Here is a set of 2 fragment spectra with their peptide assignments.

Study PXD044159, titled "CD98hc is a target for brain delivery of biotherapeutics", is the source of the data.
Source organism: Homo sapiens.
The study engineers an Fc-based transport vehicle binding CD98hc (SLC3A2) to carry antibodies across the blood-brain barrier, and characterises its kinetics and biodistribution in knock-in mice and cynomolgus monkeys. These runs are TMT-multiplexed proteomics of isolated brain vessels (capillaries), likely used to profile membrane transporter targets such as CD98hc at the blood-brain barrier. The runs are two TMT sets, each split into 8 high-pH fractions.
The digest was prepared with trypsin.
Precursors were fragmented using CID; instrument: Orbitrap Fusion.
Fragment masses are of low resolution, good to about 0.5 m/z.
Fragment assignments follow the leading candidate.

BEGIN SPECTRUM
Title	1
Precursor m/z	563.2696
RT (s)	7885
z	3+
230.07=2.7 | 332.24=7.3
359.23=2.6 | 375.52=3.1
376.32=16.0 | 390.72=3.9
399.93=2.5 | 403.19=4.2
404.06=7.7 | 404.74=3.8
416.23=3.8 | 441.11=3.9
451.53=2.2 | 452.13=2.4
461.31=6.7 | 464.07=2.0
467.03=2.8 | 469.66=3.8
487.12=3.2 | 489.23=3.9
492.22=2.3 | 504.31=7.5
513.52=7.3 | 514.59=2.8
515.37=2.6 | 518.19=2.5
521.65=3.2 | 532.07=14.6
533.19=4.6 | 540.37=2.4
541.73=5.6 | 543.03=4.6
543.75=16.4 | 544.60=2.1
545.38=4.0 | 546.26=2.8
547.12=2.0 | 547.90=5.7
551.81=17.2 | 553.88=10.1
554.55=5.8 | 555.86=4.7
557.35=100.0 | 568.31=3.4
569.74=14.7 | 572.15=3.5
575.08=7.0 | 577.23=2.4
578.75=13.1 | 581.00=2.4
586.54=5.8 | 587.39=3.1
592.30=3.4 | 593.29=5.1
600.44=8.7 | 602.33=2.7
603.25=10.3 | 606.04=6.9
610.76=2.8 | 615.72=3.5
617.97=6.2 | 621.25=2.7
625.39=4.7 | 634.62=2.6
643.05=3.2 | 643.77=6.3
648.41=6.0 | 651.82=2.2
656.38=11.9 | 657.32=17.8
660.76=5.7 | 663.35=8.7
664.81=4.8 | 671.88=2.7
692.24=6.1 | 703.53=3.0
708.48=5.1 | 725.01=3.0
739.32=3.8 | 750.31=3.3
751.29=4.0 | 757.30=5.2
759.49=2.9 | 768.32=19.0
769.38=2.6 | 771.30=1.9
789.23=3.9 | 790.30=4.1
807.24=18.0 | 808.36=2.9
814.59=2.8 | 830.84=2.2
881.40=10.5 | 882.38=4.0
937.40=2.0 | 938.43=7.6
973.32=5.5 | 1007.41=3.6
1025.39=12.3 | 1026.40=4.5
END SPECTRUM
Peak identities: 557.35 [parent-H2O 3+]; 768.32 [b(4)]; 807.24 [y(7)]; 569.74 [b(8)-H2O 2+]; 532.07 [y(4)]; 578.75 [b(8) 2+]; 1025.39 [b(7)]; 656.38 [y(11) 2+]; 881.40 [b(5)]; 603.25 [b(3)-H2O]; 663.35 [y(5)]; 938.43 [b(6)]; 533.19 [y(4) isotope]; 1026.40 [b(7) isotope]; 403.19 [y(3)]; 882.38 [b(5) isotope]; 808.36 [y(7) isotope]; 621.25 [b(3)]; 769.38 [b(4) isotope]
Sequence: [+229.1629]-FEDFLGSMENNR (confidence 0.99)
Mass error: -0.3 ppm | Share of listed intensity explained: 41% | Precursor neutral mass: 1686.787 Da

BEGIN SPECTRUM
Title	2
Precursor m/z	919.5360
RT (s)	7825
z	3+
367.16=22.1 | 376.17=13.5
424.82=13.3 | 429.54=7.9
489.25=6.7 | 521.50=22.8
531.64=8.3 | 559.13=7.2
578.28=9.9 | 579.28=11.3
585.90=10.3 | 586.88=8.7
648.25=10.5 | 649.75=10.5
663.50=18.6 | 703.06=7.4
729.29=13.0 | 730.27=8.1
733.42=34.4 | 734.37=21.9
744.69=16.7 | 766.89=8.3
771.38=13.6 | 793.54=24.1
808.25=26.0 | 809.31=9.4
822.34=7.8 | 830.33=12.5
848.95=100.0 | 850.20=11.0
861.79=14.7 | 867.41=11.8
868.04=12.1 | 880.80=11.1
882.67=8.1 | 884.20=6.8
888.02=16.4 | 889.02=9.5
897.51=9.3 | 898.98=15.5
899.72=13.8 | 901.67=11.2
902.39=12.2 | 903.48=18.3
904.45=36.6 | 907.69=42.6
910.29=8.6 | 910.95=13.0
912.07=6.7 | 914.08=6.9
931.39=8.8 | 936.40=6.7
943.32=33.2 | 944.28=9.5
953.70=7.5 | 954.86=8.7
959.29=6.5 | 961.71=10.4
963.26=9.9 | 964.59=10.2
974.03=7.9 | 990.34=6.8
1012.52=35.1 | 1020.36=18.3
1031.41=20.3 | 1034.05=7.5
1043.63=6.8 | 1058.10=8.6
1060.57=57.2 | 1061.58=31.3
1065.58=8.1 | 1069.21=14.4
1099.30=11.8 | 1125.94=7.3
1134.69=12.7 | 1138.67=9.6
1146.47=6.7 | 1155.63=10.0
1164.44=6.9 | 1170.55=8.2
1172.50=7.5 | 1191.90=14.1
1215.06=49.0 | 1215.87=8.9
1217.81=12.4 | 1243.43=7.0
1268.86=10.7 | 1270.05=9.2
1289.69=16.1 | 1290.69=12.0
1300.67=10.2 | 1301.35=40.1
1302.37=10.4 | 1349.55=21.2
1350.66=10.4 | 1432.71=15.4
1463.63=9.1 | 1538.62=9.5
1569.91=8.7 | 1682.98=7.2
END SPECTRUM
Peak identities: 848.95 [b(13) 2+]; 1060.57 [y(5)]; 1215.06 [y(17) 2+]; 907.69 [y(11) 2+]; 1012.52 [b(16) 2+]; 733.42 [y(2)]; 943.32 [b(7)]; 1061.58 [y(5) isotope]; 367.16 [y(2) 2+]; 663.50 [y(7) 2+]; 376.17 [y(1)]; 424.82 [y(3) 2+]; 729.29 [b(5)]; 1268.86 [b(10)]; 1155.63 [b(9)]; 578.28 [b(9) 2+]; 944.28 [b(7) isotope]; 897.51 [b(14) 2+]; 1270.05 [b(10) isotope]; 954.86 [b(15) 2+]; 1170.55 [y(6)-H2O]; 559.13 [b(3)]; 1164.44 [y(16) 2+]; 1043.63 [y(5)-NH3]
Sequence: [+229.1629]-VTEGLVDVILYHQPDDK[+229.1629]K[+229.1629] (confidence 0.99)
Mass error: +4.8 ppm | Share of listed intensity explained: 38% | Precursor neutral mass: 2755.586 Da